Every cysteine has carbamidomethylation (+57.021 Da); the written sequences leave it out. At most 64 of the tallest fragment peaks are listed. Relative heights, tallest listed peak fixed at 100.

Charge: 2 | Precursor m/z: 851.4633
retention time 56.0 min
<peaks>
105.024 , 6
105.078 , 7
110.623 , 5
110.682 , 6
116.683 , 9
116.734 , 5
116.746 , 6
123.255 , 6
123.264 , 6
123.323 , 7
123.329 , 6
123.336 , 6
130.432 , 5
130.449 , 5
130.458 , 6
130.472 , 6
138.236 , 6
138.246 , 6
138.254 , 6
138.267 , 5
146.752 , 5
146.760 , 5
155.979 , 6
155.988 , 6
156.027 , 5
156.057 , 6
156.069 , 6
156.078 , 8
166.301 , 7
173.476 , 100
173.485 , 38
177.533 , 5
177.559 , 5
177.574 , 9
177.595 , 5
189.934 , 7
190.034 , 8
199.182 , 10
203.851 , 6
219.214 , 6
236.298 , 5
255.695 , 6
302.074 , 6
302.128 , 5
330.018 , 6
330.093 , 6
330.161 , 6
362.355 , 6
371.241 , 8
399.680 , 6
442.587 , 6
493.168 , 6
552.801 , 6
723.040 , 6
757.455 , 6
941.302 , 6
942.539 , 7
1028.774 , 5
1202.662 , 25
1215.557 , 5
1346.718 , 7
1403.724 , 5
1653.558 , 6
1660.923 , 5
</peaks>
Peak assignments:
371.241  y3 +PVR
757.455  y7
942.539  y9 +NA
1202.662  y11 +PY
1346.718  y13 +GS
199.182  a2
Possible identities:
  LIEGSPYNAVSTVPVR (90%)
Elemental formula: C76H124N20O24
Theoretical neutral mass: 1700.9097 Da
Precursor mass error: +1.4 ppm
Explained intensity: 12%
Bonds covered: 5 of 15
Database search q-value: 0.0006
Protein: CreA protein (creA, Q72EK5)
Protein positions: 125-140
Organism: Nitratidesulfovibrio vulgaris
Neutral mass: 1700.912 Da

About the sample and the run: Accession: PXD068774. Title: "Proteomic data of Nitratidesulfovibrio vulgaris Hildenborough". The sample was obtained from Nitratidesulfovibrio vulgaris str. Hildenborough. The study examines how the sulfonamide antibiotic sulfamethoxazole (SMX) affects the physiology and proteome of the sulfate-reducing bacterium Nitratidesulfovibrio vulgaris Hildenborough, which transforms SMX anaerobically. Triplicate cultures grown on hydrogen plus acetate with sulfate, with or without 100 µM SMX, and SMX cultures grown with lactate and sulfate were harvested in stationary phase for label-free shotgun proteomics. Sample conditions: strain: Hildenborough DSM 644; material: whole cell pellet; treatment: no sulfamethoxazole; dose: 0 µM; medium: hydrogen, acetate, sulfate; time: day 31, late stationary phase; extract: tryptic digest of crude extract. Proteins were digested with trypsin. Note that the data were acquired on Orbitrap Fusion with HCD fragmentation.